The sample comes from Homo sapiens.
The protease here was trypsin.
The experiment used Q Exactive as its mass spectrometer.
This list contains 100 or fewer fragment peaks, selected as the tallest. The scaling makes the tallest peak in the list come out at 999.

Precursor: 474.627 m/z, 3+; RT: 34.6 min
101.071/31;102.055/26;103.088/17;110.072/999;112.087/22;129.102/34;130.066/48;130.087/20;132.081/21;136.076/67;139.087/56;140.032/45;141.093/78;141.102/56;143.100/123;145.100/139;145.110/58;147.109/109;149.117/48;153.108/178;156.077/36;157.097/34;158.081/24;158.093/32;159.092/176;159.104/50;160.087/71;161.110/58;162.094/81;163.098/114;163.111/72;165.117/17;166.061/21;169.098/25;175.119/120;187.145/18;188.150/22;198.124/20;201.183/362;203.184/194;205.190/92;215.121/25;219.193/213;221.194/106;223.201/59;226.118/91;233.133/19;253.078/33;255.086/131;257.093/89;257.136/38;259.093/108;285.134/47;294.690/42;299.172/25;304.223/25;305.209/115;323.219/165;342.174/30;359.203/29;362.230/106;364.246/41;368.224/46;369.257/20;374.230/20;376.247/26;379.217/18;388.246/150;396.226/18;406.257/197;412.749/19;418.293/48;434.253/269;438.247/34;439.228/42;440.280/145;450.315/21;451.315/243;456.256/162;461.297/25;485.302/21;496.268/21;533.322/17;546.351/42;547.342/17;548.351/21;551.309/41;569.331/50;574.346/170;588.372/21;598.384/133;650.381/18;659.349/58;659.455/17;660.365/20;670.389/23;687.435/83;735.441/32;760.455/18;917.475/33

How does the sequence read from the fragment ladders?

The uncharged mass of the precursor at m/z 474.627 (3+) is 1420.859 Da.

In the y series, reading runs from the C-terminus and begins at water plus a proton (19.018):
y1 451.315: +432.297 = K(+304.21)
y2 598.384: +147.069 = F
y3 735.441: +137.057 = H
Step from the last y ion to MH+: 686.43 = an unresolved gap

b series | from N-terminus | start H+ (1.007):
b1 406.257: +405.250 = T with the terminal +304.21
b3 574.346: +168.089 = maybe A + P; order not shown
b4 687.435: +113.089 = L/I
From the last b ion to the whole peptide (MH+ - H2O): 716.42 = an unresolved gap

These steps get as far as [iTRAQ8plex]-T[168.089]LHFK[iTRAQ8plex], leaving the gaps open. Any L could be I.

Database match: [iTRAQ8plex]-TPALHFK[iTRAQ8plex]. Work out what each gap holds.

The gap of 168.089 is PA, calculated 168.090.
Peptide mass: 1420.865 Da (calculated).

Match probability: 0.90
Explained peaks: 110.07 = immonium H | 451.32 = y1+ | 406.26 = b1+ | 574.35 = b3+ | 598.38 = y2+ | 305.21 = intact tag | 687.44 = b4+ | 368.22 = y3++ | 546.35 = a3+ | 735.44 = y3+ | 485.30 = b2-H2O+ | 412.75 = b5++